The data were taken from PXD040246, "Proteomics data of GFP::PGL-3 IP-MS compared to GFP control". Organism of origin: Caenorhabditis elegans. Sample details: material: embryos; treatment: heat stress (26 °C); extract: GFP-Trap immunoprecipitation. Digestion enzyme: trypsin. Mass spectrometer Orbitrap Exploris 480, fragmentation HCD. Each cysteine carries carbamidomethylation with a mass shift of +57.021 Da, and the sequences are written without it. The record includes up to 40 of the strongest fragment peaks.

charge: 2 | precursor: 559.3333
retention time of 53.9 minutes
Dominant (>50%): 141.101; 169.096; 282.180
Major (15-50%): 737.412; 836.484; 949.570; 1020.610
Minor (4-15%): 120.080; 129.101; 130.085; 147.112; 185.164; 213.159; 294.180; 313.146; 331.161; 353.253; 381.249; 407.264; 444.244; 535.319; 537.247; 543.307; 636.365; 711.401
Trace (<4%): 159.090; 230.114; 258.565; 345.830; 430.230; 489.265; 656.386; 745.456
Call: PALVTTQIFK
Confidence in the match: 99%
Close rivals: -
Modified residues: none
Bonds covered: 9 of 9
Organism: Caenorhabditis elegans
Order not fixed by the main ion series: none
Peak labels:
- y1, 147.112
- y2, 294.180
- y3, 407.264
- y4, 535.319
- y5, 636.365
- y6, 737.412
- y7, 836.484
- y8, 949.570
- y9, 1020.610
- b2, 169.096
- b3, 282.180
- b4, 381.249
- b7, 711.401
- y1-H2O, 129.101
- y1-NH3, 130.085
- a2, 141.101
- a4, 353.253
- internal LV-CO, 185.164
- internal LV, 213.159
- internal TQ, 230.114
- internal TTQ, 331.161
- internal VTTQ, 430.230
- internal TTQI, 444.244
- imm F, 120.080